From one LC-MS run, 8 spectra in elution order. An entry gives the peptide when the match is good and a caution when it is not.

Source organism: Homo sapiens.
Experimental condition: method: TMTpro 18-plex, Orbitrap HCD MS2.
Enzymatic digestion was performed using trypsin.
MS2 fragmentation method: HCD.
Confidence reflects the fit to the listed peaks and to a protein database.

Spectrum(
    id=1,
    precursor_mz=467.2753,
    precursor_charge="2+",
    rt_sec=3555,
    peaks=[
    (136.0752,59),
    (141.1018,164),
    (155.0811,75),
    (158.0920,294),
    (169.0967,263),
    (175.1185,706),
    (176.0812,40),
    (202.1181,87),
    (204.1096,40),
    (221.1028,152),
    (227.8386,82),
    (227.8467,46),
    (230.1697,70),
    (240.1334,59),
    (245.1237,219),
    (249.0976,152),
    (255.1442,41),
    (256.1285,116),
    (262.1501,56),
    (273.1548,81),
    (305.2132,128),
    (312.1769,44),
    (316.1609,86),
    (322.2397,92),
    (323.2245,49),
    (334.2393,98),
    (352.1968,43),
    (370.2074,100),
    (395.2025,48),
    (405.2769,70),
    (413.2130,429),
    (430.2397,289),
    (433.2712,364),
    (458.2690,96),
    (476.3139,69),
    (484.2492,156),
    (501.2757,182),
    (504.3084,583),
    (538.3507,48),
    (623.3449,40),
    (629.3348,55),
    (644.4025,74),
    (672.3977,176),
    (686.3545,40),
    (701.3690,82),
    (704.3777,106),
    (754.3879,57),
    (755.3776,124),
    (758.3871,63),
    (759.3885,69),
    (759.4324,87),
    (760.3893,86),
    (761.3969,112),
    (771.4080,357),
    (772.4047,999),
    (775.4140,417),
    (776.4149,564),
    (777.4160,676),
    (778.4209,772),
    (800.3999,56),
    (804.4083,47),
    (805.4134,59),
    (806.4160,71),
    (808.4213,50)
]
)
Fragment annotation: nothing assigned
Shortlist: not identified

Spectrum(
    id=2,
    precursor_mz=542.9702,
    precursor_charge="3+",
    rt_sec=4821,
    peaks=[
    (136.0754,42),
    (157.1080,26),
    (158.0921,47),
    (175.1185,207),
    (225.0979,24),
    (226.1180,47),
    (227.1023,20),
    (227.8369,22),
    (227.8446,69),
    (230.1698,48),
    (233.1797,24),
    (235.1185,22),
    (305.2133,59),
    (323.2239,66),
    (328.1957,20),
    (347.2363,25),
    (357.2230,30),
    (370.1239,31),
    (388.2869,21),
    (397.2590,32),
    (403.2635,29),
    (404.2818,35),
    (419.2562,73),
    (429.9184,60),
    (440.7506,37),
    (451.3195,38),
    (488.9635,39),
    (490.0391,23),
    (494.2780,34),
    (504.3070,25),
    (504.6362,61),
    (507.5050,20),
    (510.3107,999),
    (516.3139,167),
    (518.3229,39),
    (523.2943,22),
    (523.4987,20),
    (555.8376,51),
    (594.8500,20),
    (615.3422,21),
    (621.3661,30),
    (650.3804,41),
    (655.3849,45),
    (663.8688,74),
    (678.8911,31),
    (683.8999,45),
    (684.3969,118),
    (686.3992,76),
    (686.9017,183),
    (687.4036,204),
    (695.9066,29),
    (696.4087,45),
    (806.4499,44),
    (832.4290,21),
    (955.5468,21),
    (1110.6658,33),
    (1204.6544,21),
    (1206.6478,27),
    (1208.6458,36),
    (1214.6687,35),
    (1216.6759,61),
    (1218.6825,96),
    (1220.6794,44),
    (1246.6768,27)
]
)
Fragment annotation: 175.1185: y1 | 1208.6458: y7 | 419.2562: b1 | 516.3139: b2 | 518.3229: b4++ | 157.1080: y1-H2O | 158.0921: y1-NH3 | 494.2780: y4-H3PO4 | 1110.6658: y7-H3PO4 | 555.8376: y7-H3PO4++ | 621.3661: b6-H3PO4++ | 510.3107: parent-H3PO4+++ | 305.2133: intact tag
Shortlist: {"[+304.2071]-NPSK[+304.2071]S[+79.9663]HLR": 0.45, "none of these": 0.55}

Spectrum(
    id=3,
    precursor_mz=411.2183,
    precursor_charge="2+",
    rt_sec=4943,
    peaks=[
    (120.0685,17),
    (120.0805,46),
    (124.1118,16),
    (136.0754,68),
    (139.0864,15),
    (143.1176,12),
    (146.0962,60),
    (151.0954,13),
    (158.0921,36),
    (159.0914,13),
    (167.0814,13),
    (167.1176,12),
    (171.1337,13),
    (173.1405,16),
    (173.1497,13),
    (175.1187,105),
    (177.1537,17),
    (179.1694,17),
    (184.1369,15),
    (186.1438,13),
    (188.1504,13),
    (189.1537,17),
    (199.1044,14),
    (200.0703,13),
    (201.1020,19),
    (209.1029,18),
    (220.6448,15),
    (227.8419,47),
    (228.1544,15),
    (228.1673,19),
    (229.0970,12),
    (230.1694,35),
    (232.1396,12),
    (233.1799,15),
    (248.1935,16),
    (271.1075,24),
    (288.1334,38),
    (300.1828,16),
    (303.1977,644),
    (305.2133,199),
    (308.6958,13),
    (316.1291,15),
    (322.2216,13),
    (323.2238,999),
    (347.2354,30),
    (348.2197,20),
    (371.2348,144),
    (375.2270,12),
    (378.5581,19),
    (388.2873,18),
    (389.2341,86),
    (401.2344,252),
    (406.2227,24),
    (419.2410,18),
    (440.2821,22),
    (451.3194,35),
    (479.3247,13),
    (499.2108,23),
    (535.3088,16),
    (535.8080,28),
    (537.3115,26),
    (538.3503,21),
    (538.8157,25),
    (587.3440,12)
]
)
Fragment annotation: nothing assigned
Shortlist: no confident match

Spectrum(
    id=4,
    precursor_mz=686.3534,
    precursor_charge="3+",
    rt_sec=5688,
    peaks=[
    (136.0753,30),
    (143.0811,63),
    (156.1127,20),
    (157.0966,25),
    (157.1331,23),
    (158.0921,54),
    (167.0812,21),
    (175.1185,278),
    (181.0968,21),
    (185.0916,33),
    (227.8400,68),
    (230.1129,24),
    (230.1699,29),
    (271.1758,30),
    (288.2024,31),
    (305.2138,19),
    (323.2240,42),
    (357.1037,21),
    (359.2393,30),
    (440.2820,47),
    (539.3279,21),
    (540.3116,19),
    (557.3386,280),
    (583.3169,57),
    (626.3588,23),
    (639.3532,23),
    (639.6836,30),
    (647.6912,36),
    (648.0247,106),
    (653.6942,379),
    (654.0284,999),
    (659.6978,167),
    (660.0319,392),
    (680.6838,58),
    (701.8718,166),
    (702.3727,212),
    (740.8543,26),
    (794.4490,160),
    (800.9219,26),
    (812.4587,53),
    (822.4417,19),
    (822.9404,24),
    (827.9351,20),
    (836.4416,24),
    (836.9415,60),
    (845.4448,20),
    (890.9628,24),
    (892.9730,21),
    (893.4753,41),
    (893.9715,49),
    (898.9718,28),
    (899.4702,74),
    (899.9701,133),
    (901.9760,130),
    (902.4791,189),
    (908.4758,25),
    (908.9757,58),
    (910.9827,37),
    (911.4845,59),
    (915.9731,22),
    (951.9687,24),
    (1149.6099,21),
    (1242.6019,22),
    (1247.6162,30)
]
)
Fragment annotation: 175.1185: y1 | 288.2024: y2 | 359.2393: y3 | 557.3386: y5 | 583.3169: b8++ | 158.0921: y1-NH3 | 271.1758: y2-NH3 | 539.3279: y5-H2O | 540.3116: y5-NH3 | 626.3588: y6-H3PO4 | 701.8718: b11-H3PO4++ | 800.9219: b13-H3PO4++ | 836.4416: b14-H3PO4++ | 653.6942: parent-H3PO4+++ | 680.6838: parent-NH3+++ | 136.0753: Y immonium | 305.2138: intact tag | 702.3727: b11-H3PO4++ 13C
Shortlist: {"[+304.2071]-AASPYSQRPAS[+79.9663]PTAIR": 0.60, "[+304.2071]-AASPYS[+79.9663]QRPASPTAIR": 0.20, "[+304.2071]-AAS[+79.9663]PYSQRPASPTAIR": 0.10}

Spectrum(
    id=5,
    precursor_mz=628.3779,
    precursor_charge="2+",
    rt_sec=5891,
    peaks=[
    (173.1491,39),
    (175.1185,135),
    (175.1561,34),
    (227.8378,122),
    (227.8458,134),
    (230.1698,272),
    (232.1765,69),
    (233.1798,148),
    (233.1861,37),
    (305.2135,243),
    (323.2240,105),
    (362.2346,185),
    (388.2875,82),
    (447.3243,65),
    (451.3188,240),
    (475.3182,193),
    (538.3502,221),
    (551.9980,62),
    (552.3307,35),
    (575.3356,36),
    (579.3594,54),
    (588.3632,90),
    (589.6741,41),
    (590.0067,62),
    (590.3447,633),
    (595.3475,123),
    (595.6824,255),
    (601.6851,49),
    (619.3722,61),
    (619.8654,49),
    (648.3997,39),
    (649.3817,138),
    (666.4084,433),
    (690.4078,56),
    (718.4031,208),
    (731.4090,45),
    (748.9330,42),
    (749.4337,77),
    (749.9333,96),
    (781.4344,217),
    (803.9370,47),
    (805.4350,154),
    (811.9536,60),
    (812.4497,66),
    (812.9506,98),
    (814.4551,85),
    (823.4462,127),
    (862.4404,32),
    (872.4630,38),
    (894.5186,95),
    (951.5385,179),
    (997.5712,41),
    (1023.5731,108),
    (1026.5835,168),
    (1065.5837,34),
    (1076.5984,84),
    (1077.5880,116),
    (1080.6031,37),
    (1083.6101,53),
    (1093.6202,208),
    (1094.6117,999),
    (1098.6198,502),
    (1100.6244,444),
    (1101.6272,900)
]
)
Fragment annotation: 451.3188: y1 | 538.3502: y2 | 781.4344: y5 | 894.5186: y6 | 362.2346: b1 | 475.3182: b2 | 718.4031: b5 | 805.4350: b6 | 447.3243: a2 | 690.4078: a5 | 619.3722: parent-H2O++ | 619.8654: parent-NH3++ | 305.2135: intact tag
Shortlist: {"[+304.2071]-GLGEGSK[+304.2071]": 0.30, "none of these": 0.70}

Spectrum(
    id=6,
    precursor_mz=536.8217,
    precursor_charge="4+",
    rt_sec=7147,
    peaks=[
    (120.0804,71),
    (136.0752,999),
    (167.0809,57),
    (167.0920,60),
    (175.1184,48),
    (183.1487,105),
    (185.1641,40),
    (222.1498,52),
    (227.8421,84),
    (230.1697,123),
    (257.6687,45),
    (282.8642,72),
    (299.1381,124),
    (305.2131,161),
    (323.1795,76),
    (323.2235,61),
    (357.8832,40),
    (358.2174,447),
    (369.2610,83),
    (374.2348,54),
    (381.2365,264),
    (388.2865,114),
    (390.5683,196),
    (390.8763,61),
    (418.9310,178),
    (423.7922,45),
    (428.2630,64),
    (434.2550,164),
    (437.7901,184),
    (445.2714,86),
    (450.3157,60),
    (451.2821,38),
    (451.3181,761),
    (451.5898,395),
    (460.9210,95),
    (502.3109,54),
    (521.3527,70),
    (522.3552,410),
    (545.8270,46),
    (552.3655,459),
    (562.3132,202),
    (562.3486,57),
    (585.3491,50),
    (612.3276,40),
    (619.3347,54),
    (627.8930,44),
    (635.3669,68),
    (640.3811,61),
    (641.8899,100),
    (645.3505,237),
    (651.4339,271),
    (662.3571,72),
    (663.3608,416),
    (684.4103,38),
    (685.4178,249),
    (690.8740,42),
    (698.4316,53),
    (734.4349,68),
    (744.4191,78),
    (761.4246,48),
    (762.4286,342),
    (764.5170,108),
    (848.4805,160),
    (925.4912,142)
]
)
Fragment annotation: 451.3181: y1 | 552.3655: y2 | 651.4339: y3 | 764.5170: y4 | 369.2610: b1++ | 437.7901: b2++ | 502.3109: b3++ | 390.8763: b4+++ | 690.8740: b6++ | 460.9210: b6+++ | 585.3491: b5-H3PO4++ | 641.8899: b6-H3PO4++ | 698.4316: b7-H3PO4++ | 305.2131: intact tag
Shortlist: {"[+304.2071]-K[+304.2071]HES[+79.9663]PLLVTK[+304.2071]": 0.99}
Molecular formula: C76[13C]21H166N17[15N]6O27P
Theoretical neutral mass: 2143.2588 Da
Intensity explained: 26%
Bonds covered: 8 of 9
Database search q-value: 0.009
Order taken from the database: P5-L6
Likely also present: [+304.2071]-EQTVYYAK[+304.2071] [z=3] - 522.3552: y2 | 562.3132: b2 | 663.3608: b3 | 685.4178: y3 | 762.4286: b4 | 848.4805: y4 | 925.4912: b5

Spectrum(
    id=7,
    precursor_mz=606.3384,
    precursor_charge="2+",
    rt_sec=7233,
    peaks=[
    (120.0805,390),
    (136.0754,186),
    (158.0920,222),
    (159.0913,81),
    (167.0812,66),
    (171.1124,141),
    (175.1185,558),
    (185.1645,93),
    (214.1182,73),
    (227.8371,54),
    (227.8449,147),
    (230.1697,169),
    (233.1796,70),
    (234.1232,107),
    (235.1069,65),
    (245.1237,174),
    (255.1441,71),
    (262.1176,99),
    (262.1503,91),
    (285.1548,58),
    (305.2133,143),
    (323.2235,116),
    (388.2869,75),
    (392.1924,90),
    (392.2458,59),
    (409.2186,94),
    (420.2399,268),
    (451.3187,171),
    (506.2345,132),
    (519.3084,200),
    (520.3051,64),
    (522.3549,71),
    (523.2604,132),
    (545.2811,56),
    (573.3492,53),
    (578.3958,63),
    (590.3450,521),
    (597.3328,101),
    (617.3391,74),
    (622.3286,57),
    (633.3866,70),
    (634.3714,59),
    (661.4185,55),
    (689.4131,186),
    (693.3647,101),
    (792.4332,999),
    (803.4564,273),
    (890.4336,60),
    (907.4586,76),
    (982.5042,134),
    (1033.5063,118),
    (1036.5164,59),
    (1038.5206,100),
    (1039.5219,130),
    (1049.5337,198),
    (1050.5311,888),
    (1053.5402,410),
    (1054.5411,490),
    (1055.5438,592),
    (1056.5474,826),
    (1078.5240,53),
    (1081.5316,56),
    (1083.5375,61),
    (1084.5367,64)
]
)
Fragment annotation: 175.1185: y1 | 262.1503: y2 | 409.2186: y3 | 523.2604: y4 | 622.3286: y5 | 693.3647: y6 | 792.4332: y7 | 420.2399: b1 | 519.3084: b2 | 590.3450: b3 | 689.4131: b4 | 803.4564: b5 | 158.0920: y1-NH3 | 245.1237: y2-NH3 | 392.1924: y3-NH3 | 506.2345: y4-NH3 | 392.2458: a1 | 661.4185: a4 | 597.3328: parent-H2O++ | 171.1124: int. VA | 214.1182: int. VN | 234.1232: int. NF-CO | 235.1069: int. FS | 262.1176: int. NF | 285.1548: int. AVN | 120.0805: F immonium | 305.2133: intact tag
Shortlist: {"[+304.2071]-DVAVNFSR": 0.99}
Molecular formula: C47[13C]7H87N13[15N]2O16
Theoretical neutral mass: 1210.6631 Da
Intensity explained: 47%
Bonds covered: 7 of 7
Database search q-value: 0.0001
Order taken from the database: none

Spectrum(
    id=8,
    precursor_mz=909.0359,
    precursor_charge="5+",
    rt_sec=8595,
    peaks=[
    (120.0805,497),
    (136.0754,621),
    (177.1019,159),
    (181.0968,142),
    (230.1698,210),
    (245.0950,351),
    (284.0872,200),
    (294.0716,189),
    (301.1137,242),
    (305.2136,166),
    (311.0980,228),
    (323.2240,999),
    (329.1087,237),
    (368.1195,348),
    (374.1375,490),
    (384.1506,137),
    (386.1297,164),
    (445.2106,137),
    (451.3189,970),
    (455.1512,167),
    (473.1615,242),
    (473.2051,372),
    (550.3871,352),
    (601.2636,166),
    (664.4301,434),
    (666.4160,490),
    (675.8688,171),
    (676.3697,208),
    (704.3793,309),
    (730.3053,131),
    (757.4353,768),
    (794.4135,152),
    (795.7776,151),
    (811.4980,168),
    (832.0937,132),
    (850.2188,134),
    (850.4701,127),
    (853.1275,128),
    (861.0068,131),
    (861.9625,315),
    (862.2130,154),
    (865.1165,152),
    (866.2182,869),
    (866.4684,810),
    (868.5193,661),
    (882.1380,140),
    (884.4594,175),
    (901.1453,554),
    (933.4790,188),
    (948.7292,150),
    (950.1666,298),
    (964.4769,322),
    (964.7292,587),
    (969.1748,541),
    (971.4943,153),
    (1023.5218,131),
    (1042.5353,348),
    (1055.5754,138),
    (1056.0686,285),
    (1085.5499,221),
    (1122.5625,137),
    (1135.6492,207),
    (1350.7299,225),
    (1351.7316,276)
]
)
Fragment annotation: nothing assigned
Shortlist: not identified